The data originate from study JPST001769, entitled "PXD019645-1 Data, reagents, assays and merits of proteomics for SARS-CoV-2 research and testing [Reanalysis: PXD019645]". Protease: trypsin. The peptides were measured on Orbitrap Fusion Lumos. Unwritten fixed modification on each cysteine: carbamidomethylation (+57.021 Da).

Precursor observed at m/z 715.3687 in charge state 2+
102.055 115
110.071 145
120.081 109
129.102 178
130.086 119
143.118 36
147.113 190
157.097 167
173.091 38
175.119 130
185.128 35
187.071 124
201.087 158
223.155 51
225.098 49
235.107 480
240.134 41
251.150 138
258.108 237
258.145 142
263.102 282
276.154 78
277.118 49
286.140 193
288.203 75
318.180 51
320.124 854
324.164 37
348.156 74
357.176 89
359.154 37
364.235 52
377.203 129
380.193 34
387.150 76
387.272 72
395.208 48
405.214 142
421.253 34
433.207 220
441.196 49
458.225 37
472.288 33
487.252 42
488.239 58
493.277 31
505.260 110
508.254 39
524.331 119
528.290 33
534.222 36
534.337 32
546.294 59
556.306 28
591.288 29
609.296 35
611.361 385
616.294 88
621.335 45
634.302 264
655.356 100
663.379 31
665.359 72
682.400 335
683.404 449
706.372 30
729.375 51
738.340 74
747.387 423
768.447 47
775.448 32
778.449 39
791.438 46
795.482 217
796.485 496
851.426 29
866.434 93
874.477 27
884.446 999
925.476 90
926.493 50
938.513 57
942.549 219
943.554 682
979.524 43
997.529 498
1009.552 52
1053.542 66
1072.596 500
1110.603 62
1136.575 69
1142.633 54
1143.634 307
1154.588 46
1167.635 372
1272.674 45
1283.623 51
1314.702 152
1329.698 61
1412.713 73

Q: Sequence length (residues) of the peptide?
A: Length: 12 residues.

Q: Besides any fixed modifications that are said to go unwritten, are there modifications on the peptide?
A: No.

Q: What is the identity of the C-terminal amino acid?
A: That is lysine (K).

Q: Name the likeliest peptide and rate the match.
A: DFGLLHLEQTEK (0.99)

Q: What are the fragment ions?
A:
102.055: imm E
110.071: imm H
120.081: imm F
129.102: y1-H2O
130.086: y1-NH3
147.113: y1
223.155: int LH-CO
235.107: a2
251.150: int LH
258.108: int EQ
258.145: y2-H2O
263.102: b2
276.154: y2
318.180: int FGL
320.124: b3
359.154: int EQT
364.235: int LLH
377.203: y3
380.193: int HLE
405.214: a4
421.253: int GLLH
433.207: b4
487.252: y4-H2O
488.239: y4-NH3
493.277: int LHLE
505.260: y4
508.254: int HLEQ
546.294: b5
616.294: y5-H2O
634.302: y5
729.375: y6-H2O
747.387: y6
866.434: y7-H2O
884.446: y7
925.476: b8
979.524: y8-H2O
997.529: y8
1053.542: b9
1136.575: b10-H2O
1154.588: b10
1167.635: y10
1283.623: b11
1314.702: y11

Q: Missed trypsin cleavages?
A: No missed sites.